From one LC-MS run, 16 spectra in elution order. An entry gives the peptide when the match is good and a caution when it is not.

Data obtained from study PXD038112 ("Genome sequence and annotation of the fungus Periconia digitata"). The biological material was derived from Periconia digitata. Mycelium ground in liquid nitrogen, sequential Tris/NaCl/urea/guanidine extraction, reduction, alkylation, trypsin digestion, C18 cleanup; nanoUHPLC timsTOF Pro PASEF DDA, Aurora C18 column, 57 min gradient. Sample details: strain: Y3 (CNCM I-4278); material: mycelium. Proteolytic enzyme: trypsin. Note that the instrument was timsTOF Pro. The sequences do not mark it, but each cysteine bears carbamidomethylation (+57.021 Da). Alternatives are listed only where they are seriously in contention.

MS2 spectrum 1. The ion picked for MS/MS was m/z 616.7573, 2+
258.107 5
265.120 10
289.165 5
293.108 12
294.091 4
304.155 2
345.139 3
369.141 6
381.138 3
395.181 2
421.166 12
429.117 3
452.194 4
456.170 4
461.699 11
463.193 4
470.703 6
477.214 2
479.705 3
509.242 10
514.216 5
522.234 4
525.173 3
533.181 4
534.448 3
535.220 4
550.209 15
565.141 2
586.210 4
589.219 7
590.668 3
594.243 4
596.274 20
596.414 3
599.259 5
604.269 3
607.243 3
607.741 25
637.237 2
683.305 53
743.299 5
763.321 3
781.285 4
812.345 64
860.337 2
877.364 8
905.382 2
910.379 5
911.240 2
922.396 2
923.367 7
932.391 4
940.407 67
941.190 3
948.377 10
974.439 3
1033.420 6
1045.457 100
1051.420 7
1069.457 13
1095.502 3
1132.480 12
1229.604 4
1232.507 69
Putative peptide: YEQESSGYGGR
Certainty: 0.99
Protein: Het-C-domain-containing protein (PDIGIT_LOCUS12639, A0A9W4UNZ0)
Interpreted peaks: 289.17 -> y3 | 509.24 -> y5 | 596.27 -> y6 | 683.31 -> y7 | 812.35 -> y8 | 940.41 -> y9 | 470.70 -> y9^2 | 1069.46 -> y10 | 535.22 -> y10^2 | 293.11 -> b2 | 421.17 -> b3 | 550.21 -> b4 | 637.24 -> b5 | 781.29 -> b7 | 922.40 -> y9-H2O | 923.37 -> y9-NH3 | 461.70 -> y9-H2O^2 | 1051.42 -> y10-H2O | 533.18 -> b4-NH3 | 265.12 -> a2 | 607.74 -> precursor-H2O^2 | 1232.51 -> precursor | 258.11 -> internal EQ | 345.14 -> internal QES

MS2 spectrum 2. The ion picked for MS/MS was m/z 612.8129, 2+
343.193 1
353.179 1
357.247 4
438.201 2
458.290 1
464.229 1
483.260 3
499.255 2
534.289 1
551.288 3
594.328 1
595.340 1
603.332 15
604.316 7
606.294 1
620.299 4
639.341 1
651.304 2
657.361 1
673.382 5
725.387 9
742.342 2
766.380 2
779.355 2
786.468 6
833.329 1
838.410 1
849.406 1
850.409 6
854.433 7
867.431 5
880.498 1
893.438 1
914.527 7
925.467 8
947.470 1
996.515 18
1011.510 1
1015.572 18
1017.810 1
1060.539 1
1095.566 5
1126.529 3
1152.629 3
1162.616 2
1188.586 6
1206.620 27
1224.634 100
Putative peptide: EVAAEELHQAK
Certainty: 0.99
Protein: Outer spore wall protein RRT8 (PDIGIT_LOCUS10841, A0A9W4UK96)
Interpreted peaks: 483.26 -> y4 | 725.39 -> y6 | 854.43 -> y7 | 925.47 -> y8 | 996.52 -> y9 | 1095.57 -> y10 | 742.34 -> b7 | 353.18 -> b4-H2O

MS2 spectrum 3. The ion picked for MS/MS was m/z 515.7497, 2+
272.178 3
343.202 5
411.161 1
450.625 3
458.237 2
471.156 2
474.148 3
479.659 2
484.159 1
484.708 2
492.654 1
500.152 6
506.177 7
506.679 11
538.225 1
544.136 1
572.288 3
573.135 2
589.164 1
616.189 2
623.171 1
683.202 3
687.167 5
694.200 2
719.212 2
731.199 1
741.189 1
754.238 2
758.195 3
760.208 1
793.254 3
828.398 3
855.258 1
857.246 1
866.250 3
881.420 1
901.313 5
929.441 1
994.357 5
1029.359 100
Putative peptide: TTGAQWGPGR
Certainty: 0.90
Protein: Derlin (PDIGIT_LOCUS6444, A0A9W4UBY6)
Interpreted peaks: 572.29 -> y5 | 828.40 -> y8 | 929.44 -> y9

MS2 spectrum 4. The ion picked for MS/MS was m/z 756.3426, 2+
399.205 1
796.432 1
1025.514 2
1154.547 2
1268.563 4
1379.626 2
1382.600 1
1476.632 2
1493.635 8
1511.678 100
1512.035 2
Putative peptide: DQNENDGNLLSHR
Certainty: 0.90
Protein: C3H1-type domain-containing protein (PDIGIT_LOCUS8598, A0A9W4UGG2)
Interpreted peaks: 399.21 -> y3 | 796.43 -> y7 | 1025.51 -> y9 | 1154.55 -> y10 | 1379.63 -> y12-NH3 | 1511.68 -> precursor

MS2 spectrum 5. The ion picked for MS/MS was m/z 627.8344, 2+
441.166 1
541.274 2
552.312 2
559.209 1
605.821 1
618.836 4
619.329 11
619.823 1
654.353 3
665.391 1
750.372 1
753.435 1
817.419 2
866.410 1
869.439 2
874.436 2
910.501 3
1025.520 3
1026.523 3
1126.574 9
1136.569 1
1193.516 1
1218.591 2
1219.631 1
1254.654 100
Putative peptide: KTDGTSLYLTR
Certainty: 0.99
Protein: arginine--tRNA ligase (PDIGIT_LOCUS2517, A0A9W4XI94)
Interpreted peaks: 552.31 -> y4 | 665.39 -> y5 | 910.50 -> y8 | 1025.52 -> y9 | 1126.57 -> y10 | 866.41 -> b8 | 618.84 -> precursor-H2O^2 | 619.33 -> precursor-NH3^2 | 1026.52 -> y9 isotope

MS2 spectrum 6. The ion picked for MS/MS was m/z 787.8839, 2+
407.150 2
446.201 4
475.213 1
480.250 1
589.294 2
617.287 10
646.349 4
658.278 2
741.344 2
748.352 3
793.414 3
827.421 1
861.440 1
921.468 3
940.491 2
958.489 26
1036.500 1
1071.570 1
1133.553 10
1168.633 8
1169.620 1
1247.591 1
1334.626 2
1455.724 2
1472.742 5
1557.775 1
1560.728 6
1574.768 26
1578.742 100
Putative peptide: AGYDPIPLTEQNTR
Certainty: 0.90
Protein: ML-like domain-containing protein (PDIGIT_LOCUS8305, A0A9W4XRU7)
Interpreted peaks: 748.35 -> y6 | 861.44 -> y7 | 958.49 -> y8 | 1071.57 -> y9 | 1168.63 -> y10 | 407.15 -> b4 | 617.29 -> b6 | 827.42 -> b8 | 589.29 -> a6 | 1574.77 -> precursor

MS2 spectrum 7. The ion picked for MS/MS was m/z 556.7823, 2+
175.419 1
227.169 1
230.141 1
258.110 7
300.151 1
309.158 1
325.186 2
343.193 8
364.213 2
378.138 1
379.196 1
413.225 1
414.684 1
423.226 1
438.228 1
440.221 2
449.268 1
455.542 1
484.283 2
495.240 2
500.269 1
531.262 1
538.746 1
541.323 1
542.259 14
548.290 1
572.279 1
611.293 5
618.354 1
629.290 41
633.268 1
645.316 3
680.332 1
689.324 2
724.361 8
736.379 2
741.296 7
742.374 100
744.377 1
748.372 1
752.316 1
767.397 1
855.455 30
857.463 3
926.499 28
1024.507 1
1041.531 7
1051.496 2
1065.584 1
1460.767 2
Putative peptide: ADAIISYMTK
Certainty: 0.99
Protein: Protein disulfide-isomerase (PDIGIT_LOCUS11602, A0A9W4UND8)
Interpreted peaks: 379.20 -> y3 | 542.26 -> y4 | 629.29 -> y5 | 742.37 -> y6 | 855.46 -> y7 | 926.50 -> y8 | 1041.53 -> y9 | 258.11 -> b3 | 484.28 -> b5 | 611.29 -> y5-H2O | 724.36 -> y6-H2O | 1024.51 -> y9-NH3 | 300.15 -> internal DAI

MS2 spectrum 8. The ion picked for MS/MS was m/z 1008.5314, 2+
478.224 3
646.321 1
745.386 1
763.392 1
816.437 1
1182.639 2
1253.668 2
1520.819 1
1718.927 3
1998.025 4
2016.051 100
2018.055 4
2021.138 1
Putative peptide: EPAPTPAVAPVAAAEATPVEK
Certainty: 0.60
Interpreted peaks: 1182.64 -> y12 | 1253.67 -> y13 | 1520.82 -> y16 | 1718.93 -> y18 | 763.39 -> b8 | 478.22 -> b5-H2O | 646.32 -> b7-H2O | 745.39 -> b8-H2O | 816.44 -> b9-H2O | 2016.05 -> precursor

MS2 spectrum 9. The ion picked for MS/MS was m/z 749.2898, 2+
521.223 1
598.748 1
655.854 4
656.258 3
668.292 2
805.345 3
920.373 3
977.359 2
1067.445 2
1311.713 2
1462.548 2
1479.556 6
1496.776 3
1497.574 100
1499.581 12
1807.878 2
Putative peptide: GEDEFDHFCWR
Certainty: 0.90
Protein: Pru domain-containing protein (PDIGIT_LOCUS1942, A0A9W4U5U0)
Interpreted peaks: 521.22 -> y3 | 668.29 -> y4 | 805.35 -> y5 | 920.37 -> y6 | 1067.45 -> y7 | 598.75 -> y8^2 | 656.26 -> y9^2 | 977.36 -> b8 | 1497.57 -> precursor

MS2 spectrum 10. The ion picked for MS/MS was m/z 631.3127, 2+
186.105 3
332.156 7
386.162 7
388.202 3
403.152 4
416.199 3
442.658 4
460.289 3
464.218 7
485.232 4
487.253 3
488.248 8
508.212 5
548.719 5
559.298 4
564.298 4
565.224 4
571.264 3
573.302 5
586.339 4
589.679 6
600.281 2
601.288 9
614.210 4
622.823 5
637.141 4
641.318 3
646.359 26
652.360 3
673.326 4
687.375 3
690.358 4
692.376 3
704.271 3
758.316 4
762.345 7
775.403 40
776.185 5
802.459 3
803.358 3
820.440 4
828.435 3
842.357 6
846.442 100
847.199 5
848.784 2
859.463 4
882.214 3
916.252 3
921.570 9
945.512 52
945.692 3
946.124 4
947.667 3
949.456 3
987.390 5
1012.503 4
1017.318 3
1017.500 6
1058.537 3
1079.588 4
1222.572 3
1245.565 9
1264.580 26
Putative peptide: GGAMVAEWSVVR
Certainty: 0.90
Protein: alpha,alpha-trehalase (PDIGIT_LOCUS13126, A0A9W4UPX0)
Interpreted peaks: 460.29 -> y4 | 646.36 -> y5 | 775.40 -> y6 | 388.20 -> y6^2 | 846.44 -> y7 | 945.51 -> y8 | 416.20 -> b5 | 828.44 -> y7-H2O | 1058.54 -> y9-H2O

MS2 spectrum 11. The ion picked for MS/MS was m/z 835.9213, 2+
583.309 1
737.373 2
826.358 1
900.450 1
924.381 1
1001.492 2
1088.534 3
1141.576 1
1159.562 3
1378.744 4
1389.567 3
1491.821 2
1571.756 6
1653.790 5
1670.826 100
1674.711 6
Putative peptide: VPESVASTYATFATAR
Certainty: 0.90
Protein: Involucrin repeat protein (PDIGIT_LOCUS8167, A0A9W4XNM9)
Interpreted peaks: 900.45 -> y8 | 1001.49 -> y9 | 1088.53 -> y10 | 1159.56 -> y11 | 1571.76 -> y15 | 583.31 -> b6 | 1141.58 -> y11-H2O | 1670.83 -> precursor

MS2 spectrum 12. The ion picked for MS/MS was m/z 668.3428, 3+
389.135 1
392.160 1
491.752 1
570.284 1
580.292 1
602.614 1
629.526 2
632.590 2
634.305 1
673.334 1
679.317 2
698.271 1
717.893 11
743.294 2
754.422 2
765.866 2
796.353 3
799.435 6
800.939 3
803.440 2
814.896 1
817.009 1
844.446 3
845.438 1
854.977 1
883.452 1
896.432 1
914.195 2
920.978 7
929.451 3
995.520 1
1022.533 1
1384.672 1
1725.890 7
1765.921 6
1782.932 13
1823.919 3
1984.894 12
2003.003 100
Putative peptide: YGGQYNILIHPSDAVLDK
Certainty: 0.90
Protein: Uncharacterized protein (PDIGIT_LOCUS12442, A0A9W4XP91)
Interpreted peaks: 844.45 -> y8 | 717.89 -> y13^2 | 799.44 -> y14^2 | 1725.89 -> y15 | 1782.93 -> y16 | 796.35 -> b7 | 1022.53 -> b9 | 580.29 -> b10^2 | 814.90 -> b15^2 | 1765.92 -> y16-NH3 | 883.45 -> y16-NH3^2 | 389.14 -> b4-NH3 | 2003.00 -> precursor

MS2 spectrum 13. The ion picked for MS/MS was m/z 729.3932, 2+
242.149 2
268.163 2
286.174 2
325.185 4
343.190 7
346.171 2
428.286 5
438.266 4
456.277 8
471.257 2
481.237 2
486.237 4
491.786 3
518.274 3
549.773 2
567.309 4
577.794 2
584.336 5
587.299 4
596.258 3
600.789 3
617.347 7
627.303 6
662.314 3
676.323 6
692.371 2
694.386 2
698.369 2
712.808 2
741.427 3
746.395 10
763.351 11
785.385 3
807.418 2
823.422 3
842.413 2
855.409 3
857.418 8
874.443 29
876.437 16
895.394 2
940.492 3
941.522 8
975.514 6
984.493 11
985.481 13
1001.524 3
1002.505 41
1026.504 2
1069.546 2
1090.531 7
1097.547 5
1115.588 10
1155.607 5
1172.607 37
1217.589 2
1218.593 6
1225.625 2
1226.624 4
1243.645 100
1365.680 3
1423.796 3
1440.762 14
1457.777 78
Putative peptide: TIAGLQQEVEELK
Certainty: 0.99
Protein: Nucleoprotein TPR/MLP1 domain-containing protein (PDIGIT_LOCUS3805, A0A9W4U7B5)
Interpreted peaks: 518.27 -> y4 | 617.35 -> y5 | 746.40 -> y6 | 874.44 -> y7 | 1002.51 -> y8 | 1115.59 -> y9 | 1172.61 -> y10 | 1243.65 -> y11 | 286.17 -> b3 | 456.28 -> b5 | 584.34 -> b6 | 1069.55 -> b10 | 857.42 -> y7-NH3 | 984.49 -> y8-H2O | 985.48 -> y8-NH3 | 1225.63 -> y11-H2O | 1226.62 -> y11-NH3 | 268.16 -> b3-H2O | 325.19 -> b4-H2O | 438.27 -> b5-H2O | 567.31 -> b6-NH3 | 694.39 -> b7-H2O | 823.42 -> b8-H2O | 428.29 -> a5 | 1457.78 -> precursor | 242.15 -> internal LQ

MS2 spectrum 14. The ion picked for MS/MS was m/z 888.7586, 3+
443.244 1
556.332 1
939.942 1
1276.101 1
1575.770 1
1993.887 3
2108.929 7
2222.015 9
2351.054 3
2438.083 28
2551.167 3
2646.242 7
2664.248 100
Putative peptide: ILSELDDSSESTGHDASTGGLINAFK
Certainty: 0.90
Protein: Glucose-6-phosphate isomerase (PDIGIT_LOCUS10794, A0A9W4UKJ0)
Interpreted peaks: 1575.77 -> y16 | 939.94 -> y19^2 | 1993.89 -> y20 | 2108.93 -> y21 | 2222.02 -> y22 | 2351.05 -> y23 | 2438.08 -> y24 | 2551.17 -> y25 | 443.24 -> b4 | 556.33 -> b5 | 2664.25 -> precursor

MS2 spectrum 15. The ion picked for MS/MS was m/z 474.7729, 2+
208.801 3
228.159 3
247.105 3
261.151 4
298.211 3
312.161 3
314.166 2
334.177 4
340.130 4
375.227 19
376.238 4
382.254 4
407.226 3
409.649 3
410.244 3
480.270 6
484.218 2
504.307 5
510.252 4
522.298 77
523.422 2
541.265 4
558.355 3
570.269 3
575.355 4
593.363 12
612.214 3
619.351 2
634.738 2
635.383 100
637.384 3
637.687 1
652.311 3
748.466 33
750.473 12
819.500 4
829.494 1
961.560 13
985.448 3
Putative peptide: [+42.0106]-SALIDIFK
Certainty: 0.80
Interpreted peaks: 522.30 -> y4 | 635.38 -> y5 | 748.47 -> y6 | 819.50 -> y7 | 314.17 -> b3

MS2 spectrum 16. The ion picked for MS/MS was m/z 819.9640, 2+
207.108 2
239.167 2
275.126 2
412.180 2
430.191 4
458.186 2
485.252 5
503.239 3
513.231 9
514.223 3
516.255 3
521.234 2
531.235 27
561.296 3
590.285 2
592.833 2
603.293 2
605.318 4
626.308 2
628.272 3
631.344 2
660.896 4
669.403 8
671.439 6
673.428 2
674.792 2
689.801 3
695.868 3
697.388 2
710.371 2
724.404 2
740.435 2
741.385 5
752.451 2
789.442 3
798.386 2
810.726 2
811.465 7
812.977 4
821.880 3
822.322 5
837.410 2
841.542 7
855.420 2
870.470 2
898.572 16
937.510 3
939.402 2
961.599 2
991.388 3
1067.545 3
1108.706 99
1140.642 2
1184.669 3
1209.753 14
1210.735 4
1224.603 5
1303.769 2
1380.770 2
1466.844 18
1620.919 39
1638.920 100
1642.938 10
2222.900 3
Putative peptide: TAEQTPLGGLVAAALVK
Certainty: 0.99
Protein: Aldehyde dehydrogenase (PDIGIT_LOCUS7313, A0A9W4UG39)
Interpreted peaks: 671.44 -> y7 | 841.54 -> y9 | 898.57 -> y10 | 1108.71 -> y12 | 1209.75 -> y13 | 669.40 -> y14^2 | 1466.84 -> y15 | 430.19 -> b4 | 531.24 -> b5 | 741.39 -> b7 | 798.39 -> b8 | 855.42 -> b9 | 1067.55 -> b11 | 660.90 -> y14-NH3^2 | 412.18 -> b4-H2O | 513.23 -> b5-H2O | 514.22 -> b5-NH3 | 837.41 -> b9-H2O | 503.24 -> a5 | 811.47 -> precursor-NH3^2